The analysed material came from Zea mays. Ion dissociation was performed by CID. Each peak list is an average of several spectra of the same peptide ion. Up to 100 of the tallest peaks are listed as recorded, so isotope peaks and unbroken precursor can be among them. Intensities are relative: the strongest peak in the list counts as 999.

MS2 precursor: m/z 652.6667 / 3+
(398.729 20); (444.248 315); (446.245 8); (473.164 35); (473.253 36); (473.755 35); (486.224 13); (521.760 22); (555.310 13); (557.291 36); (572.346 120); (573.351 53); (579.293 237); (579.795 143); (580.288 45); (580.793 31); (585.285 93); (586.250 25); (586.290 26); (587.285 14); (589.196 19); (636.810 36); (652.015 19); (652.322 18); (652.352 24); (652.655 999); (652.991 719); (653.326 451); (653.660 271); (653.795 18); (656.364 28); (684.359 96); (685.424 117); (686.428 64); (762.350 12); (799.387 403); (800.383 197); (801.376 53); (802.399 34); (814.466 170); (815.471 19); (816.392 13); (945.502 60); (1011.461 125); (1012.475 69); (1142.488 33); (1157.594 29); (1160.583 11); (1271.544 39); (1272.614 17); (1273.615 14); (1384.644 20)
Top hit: RAEEVVDPDMELKPATR [99%]
Bond coverage: 9 of 16
Ions assigned:
* 398.729 = y7-H2O++
* 444.248 = y4+
* 473.164 = internal-PDME
* 473.253 = y8++
* 473.755 = y8++ 13C
* 486.224 = b4+
* 521.760 = y9-H2O++
* 555.310 = y5-NH3+
* 557.291 = a5+
* 572.346 = y5+
* 573.351 = y5+ 13C
* 579.293 = y10++
* 579.795 = y10++ 13C
* 580.288 = y10++ 13C2
* 580.793 = y10++ 13C3
* 585.285 = b5+
* 586.250 = internal-PDMEL
* 586.290 = b5+ 13C
* 587.285 = b5+ 13C2
* 636.810 = y11++
* 652.655 = prec+++
* 652.991 = prec+++ 13C
* 653.326 = prec+++ 13C2
* 653.660 = prec+++ 13C3
* 656.364 = a6+
* 684.359 = b6+
* 685.424 = y6+
* 686.428 = y6+ 13C
* 799.387 = b7+
* 800.383 = b7+ 13C
* 801.376 = b7+ 13C2
* 814.466 = y7+
* 815.471 = y7+ 13C
* 945.502 = y8+
* 1011.461 = b9+
* 1012.475 = b9+ 13C
* 1142.488 = b10+
* 1157.594 = y10+
* 1271.544 = b11+
* 1272.614 = y11+
* 1273.615 = y11+ 13C
* 1384.644 = b12+